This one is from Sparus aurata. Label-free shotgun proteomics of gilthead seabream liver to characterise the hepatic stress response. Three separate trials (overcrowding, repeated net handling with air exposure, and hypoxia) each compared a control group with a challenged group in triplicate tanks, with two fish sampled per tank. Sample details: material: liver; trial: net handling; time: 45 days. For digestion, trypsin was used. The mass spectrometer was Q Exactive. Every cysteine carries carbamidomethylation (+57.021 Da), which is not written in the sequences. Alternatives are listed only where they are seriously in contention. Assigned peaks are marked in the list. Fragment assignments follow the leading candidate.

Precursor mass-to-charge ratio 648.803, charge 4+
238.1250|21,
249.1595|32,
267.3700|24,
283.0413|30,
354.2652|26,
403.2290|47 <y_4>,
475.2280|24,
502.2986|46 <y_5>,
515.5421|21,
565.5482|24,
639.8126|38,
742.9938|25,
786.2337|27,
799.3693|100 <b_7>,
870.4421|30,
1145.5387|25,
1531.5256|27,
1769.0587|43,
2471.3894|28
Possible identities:
1) TSRPENNVIYNCNEDFHVGQAK | 0.60